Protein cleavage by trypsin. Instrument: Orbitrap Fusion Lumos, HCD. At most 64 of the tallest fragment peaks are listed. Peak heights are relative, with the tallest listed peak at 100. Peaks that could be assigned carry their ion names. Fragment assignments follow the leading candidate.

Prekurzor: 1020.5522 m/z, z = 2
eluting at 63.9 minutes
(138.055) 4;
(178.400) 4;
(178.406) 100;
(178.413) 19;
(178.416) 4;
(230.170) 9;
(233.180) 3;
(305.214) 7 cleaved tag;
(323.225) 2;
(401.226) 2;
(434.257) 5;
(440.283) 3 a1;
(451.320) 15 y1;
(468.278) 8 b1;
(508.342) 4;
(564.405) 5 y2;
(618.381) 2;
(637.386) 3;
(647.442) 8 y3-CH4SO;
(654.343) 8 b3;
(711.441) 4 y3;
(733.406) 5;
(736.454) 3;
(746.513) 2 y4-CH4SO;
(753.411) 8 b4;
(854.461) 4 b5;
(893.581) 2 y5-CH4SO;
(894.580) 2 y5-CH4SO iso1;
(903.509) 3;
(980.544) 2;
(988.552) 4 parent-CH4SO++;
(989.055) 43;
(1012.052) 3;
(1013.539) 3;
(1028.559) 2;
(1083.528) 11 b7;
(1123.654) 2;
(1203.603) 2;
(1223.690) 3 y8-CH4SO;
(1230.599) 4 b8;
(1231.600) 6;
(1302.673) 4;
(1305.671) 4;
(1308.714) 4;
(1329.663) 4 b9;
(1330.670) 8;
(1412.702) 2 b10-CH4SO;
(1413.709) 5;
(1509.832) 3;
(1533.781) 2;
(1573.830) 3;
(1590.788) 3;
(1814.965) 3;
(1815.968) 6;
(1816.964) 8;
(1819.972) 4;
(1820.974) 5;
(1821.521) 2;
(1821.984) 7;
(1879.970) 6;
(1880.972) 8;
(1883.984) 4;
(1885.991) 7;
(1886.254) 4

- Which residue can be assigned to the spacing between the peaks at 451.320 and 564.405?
  Gap 113.085: leucine or isoleucine (L/I), residue mass 113.084.

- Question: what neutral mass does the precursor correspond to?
  Applying (m/z − 1.00728) × 2 yields 2039.090 Da.

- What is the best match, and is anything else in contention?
  [TMTpro]-YGEVTNDFVM[Oxidation]LK[TMTpro] 0.99

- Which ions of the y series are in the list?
  y1, y2 and y3.

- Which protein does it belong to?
  Large ribosomal subunit protein uL3 (RPL3, P39023), residues 323 to 334.